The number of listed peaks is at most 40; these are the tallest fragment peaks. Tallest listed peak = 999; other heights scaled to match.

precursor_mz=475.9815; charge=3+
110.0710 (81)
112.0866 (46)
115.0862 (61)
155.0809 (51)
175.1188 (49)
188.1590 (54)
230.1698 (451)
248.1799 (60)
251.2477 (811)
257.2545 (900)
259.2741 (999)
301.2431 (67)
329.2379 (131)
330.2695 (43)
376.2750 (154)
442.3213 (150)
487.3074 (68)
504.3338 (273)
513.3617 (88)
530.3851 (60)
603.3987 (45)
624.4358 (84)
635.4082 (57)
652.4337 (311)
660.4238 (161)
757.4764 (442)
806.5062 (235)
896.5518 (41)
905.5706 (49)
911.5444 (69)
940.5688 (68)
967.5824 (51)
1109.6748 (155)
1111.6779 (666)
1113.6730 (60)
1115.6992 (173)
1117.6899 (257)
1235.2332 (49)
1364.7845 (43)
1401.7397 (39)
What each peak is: 376.2750 y1 +K[TMT6plex], 504.3338 y2 +Q, 603.3987 y3 +V, 660.4238 y4 +G, 757.4764 y5 +P, 329.2379 b1 +[TMT6plex]-V, 442.3213 b2 +L, 513.3617 b3 +A, 487.3074 y2-NH3, 896.5518 y6-NH3, 967.5824 y7-NH3, 652.4337 b4-NH3, 806.5062 b6-NH3, 905.5706 b7-NH3, 301.2431 a1, 112.0866 imm. R-NH3, 230.1698 whole tag
Ranking:
1. [TMT6plex]-VLARPGVQK[TMT6plex] 99%
Elemental formula: C59[13C]8H118N16[15N]2O15; Monoisotopic mass: 1424.9233 Da; Error: -0.5 ppm; Intensity explained: 36%; Backbone bonds with an ion: 8 of 8; Measured neutral mass: 1424.923 Da

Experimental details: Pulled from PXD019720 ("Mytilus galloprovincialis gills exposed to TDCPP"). The sample derives from Mytilus galloprovincialis. Experimental condition: run type: fraction series; material: gills; mixed conditions: control, solvent control (acetone) and TDCPP 10 µg/L at 7 and 28 days; extract: high pH reversed-phase peptide fraction; fraction: fraction 8. enzyme=trypsin. Data acquired on LTQ Orbitrap Elite.